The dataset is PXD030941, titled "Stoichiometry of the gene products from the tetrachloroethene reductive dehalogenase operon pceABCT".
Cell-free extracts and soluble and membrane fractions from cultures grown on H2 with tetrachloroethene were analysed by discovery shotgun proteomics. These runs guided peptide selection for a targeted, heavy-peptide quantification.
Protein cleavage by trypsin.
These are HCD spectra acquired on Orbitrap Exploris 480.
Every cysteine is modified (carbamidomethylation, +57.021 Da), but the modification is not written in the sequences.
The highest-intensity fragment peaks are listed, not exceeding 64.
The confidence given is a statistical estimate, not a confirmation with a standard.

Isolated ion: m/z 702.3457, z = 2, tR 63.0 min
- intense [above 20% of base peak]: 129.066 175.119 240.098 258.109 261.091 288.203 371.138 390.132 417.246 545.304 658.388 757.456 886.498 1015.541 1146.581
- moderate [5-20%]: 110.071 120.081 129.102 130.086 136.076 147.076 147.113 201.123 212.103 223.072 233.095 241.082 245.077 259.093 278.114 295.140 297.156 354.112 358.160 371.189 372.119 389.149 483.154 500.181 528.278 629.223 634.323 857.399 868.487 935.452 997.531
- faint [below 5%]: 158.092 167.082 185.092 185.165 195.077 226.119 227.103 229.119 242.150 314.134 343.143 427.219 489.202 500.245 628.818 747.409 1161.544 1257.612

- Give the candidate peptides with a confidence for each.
  EQMEEVLQELR
Probability correct: 99%

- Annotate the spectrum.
  175.119 y1; 288.203 y2; 417.246 y3; 545.304 y4; 658.388 y5; 757.456 y6; 886.498 y7; 1015.541 y8; 1146.581 y9; 258.109 b2; 389.149 b3; 158.092 y1-NH3; 528.278 y4-NH3; 868.487 y7-H2O; 997.531 y8-H2O; 1257.612 y10-NH3; 628.818 y10-H2O^2+; 240.098 b2-H2O; 241.082 b2-NH3; 371.138 b3-H2O; 372.119 b3-NH3; 500.181 b4-H2O; 629.223 b5-H2O; 201.123 int. EV-CO; 229.119 int. EV; 233.095 int. ME-CO; 242.150 int. LQ; 259.093 int. EE; 261.091 int. ME; 358.160 int. EEV; 390.132 int. MEE; 489.202 int. MEEV